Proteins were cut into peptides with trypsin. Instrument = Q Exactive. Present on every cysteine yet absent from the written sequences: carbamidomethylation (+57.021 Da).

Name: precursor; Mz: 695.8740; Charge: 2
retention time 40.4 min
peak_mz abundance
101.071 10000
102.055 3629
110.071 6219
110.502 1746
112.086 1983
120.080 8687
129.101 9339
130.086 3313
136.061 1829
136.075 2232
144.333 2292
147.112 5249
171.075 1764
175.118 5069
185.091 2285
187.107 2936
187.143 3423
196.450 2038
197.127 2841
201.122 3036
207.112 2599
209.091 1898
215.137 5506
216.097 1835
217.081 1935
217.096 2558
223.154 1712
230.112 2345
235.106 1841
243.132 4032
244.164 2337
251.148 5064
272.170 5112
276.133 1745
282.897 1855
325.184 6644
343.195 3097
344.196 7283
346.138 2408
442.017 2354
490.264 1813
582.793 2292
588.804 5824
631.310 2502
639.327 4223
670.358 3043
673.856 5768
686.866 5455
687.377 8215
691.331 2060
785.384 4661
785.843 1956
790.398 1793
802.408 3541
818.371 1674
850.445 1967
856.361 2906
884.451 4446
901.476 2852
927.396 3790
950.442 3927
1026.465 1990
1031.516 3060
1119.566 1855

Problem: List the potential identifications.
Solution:
1. LTQFVDTTGRPR [near certain]

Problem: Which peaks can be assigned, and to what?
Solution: imm(Q) (101.071), imm(R-NH3) (112.086), imm(F) (120.080), y1+ (175.118), a2+ (187.143), b2-H2O+ (197.127), b2+ (215.137), int(DT) (217.081), int(TQ) (230.112), y2+ (272.170), int(QF) (276.133), b3-H2O+ (325.184), b3+ (343.195), y6++ (344.196), b4+ (490.264), y10++ (588.804), y11++ (639.327), y6-NH3+ (670.358), parent-H2O++ (686.866), y6+ (687.377), y7-NH3+ (785.384), y7+ (802.408), y8-NH3+ (884.451), y8+ (901.476), y9-NH3+ (1031.516), b10+ (1119.566)